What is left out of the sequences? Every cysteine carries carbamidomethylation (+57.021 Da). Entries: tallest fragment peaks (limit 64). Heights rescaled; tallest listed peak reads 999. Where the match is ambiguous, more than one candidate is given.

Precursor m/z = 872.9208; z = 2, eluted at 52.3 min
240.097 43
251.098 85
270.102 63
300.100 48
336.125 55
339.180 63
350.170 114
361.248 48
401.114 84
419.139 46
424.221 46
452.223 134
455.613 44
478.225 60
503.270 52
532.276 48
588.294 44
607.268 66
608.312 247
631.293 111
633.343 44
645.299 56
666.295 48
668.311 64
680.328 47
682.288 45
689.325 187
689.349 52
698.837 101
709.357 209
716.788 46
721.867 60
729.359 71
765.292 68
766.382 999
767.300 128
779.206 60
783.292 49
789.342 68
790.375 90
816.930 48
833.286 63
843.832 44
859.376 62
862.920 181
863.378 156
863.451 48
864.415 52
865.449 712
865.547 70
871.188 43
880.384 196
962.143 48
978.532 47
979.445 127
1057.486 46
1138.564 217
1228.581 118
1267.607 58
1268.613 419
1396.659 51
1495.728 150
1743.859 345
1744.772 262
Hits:
* SYVQECIVGTGVNYR (99%)
Mass error: +1.2 ppm
Matched intensity: 47%
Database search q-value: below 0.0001
Neutral mass: 1743.827 Da
Residues whose order the peaks leave open: S1-V3, G11-V12, N13-R15
Peak assignments: {"b3": 350.17, "y8-H2O++": 424.22, "y3": 452.22, "b4": 478.23, "b5": 607.27, "y5": 608.31, "y12-H2O++": 689.33, "y6": 709.36, "y7": 766.38, "b6": 767.30, "y8": 865.45, "b7": 880.38, "y9": 978.53, "b8": 979.45, "y10": 1138.56, "y11": 1267.61}

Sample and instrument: The protease here was trypsin. Data acquired on timsTOF Pro.